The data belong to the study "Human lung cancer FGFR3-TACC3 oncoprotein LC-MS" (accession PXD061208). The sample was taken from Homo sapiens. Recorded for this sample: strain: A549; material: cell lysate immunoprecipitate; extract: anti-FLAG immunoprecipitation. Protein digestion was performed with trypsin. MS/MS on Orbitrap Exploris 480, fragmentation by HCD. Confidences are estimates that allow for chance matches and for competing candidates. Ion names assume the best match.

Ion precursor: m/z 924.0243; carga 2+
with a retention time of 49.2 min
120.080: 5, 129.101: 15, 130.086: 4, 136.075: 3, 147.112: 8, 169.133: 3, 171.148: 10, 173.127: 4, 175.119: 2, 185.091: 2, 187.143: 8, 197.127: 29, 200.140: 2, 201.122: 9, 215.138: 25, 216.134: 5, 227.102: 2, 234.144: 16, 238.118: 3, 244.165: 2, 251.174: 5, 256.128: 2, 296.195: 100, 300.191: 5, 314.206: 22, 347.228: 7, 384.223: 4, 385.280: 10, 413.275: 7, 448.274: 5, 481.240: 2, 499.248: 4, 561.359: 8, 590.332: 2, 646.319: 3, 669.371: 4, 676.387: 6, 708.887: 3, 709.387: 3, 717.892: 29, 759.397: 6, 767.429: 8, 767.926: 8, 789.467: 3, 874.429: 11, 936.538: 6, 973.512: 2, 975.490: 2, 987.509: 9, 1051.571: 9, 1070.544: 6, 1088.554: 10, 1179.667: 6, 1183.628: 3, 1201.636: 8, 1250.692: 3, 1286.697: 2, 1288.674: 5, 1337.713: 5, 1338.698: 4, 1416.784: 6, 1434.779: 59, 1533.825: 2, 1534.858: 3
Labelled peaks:
147.112  y(1) +K
234.144  y(2) +S
347.228  y(3) +L
448.274  y(4) +T
561.359  y(5) +L
676.387  y(6) +D
789.467  y(7) +I
936.538  y(8) +F
1051.571  y(9) +D
1179.667  y(10) +K
590.332  y(10)²⁺
1250.692  y(11) +A
1337.713  y(12) +S
669.371  y(12)²⁺
1434.779  y(13) +P
717.892  y(13)²⁺
767.429  y(14)²⁺ +V
215.138  b(2) +IT
314.206  b(3) +V
413.275  b(4) +V
1286.697  b(12)
129.101  y(1)-H2O
130.086  y(1)-NH3
216.134  y(2)-H2O
708.887  y(13)-H2O²⁺
709.387  y(13)-NH3²⁺
197.127  b(2)-H2O
296.195  b(3)-H2O
187.143  a(2)
385.280  a(4)
173.127  TV-CO internal
185.091  PS internal
200.140  AK internal
201.122  TV internal
238.118  PSA-H2O internal
256.128  PSA internal
300.191  TVV internal
384.223  PSAK internal
499.248  PSAKD internal
646.319  PSAKDF internal
120.080  imm(F)
767.926  y(14)²⁺ iso1
Proposed sequence: ITVVPSAKDFIDLTLSK
Estimated confidence: 99%
Other possibilities: none
Modified residues: none; Calculated monoisotopic mass: 1846.0452 Da; Precursor error: -6.0 ppm; Backbone bonds with an ion: 15 of 16; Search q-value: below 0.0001; Organism: Homo sapiens; Measured neutral mass: 1846.034 Da; Order not fixed by the main ion series: I1-T2